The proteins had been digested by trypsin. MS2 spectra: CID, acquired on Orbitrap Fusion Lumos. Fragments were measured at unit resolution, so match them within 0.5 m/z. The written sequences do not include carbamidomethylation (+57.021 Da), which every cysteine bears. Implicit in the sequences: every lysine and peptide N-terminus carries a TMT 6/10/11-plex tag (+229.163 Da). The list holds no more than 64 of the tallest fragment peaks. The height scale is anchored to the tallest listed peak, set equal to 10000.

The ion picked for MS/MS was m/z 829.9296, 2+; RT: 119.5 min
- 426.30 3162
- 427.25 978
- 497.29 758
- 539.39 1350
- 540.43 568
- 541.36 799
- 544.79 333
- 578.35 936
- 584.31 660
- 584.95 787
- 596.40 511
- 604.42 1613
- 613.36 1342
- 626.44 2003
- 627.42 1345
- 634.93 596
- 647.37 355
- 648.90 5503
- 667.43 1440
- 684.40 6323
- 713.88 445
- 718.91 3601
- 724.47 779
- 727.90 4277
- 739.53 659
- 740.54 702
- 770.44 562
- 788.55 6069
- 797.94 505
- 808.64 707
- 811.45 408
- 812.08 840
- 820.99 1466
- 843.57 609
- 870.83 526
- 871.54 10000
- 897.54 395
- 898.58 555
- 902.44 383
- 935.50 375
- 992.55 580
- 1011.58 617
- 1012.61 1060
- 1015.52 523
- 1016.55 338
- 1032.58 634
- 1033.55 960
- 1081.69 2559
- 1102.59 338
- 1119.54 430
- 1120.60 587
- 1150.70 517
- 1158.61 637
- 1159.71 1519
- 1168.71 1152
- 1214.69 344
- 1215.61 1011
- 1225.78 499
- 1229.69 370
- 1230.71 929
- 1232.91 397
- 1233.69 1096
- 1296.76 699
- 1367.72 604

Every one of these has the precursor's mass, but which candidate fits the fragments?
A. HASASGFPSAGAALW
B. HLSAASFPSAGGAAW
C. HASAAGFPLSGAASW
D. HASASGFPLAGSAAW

(C)
Per candidate, the matched b and y ions number 3 for A, 1 for B, 19 for C and 7 for D.

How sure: 99%
Fragment assignments: 578.35 -> y6, 788.55 -> y8, 935.50 -> y9, 992.55 -> y10, 596.40 -> b4, 667.43 -> b5, 724.47 -> b6, 871.54 -> b7, 1081.69 -> b9, 1168.71 -> b10, 1225.78 -> b11, 613.36 -> b11++, 1296.76 -> b12, 648.90 -> b12++, 1367.72 -> b13, 684.40 -> b13++, 727.90 -> b14++, 770.44 -> y8-H2O, 1150.70 -> b10-H2O, 604.42 -> b11-H2O++, 497.29 -> a3, 843.57 -> a7, 820.99 -> precursor-H2O++